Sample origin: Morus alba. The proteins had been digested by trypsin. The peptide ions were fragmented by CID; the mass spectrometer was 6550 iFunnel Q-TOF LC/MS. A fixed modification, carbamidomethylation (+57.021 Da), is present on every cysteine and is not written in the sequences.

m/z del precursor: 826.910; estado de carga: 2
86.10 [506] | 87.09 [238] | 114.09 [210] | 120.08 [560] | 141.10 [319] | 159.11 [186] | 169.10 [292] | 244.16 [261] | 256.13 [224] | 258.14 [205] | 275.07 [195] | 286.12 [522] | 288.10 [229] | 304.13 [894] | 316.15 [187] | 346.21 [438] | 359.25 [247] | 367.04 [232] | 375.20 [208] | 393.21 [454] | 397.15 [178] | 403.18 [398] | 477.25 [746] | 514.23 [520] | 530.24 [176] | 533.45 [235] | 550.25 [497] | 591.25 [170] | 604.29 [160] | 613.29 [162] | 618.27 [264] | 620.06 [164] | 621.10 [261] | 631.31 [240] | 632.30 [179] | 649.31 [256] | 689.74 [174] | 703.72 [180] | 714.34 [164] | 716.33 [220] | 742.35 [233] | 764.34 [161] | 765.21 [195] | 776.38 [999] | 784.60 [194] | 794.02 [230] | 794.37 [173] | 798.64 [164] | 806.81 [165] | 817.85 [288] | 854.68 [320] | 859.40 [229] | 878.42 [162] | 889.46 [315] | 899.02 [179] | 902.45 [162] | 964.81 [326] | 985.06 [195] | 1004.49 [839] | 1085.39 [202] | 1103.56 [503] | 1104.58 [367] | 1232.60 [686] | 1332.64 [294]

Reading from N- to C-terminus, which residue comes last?
Lysine, K.

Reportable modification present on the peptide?
None to report.

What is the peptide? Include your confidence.
FSSVEVDLPAMMAQK [very high]

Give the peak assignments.
346.21 y3+
477.25 y4+
776.38 y7+
889.46 y8+
1004.49 y9+
1103.56 y10+
1232.60 y11+
550.25 b5+
649.31 b6+
764.34 b7+
591.25 y5-NH3+
304.13 b3-H2O+
631.31 b6-H2O+
141.10 int PA-CO
169.10 int PA
403.18 int SSVE
86.10 immonium L/I
120.08 immonium F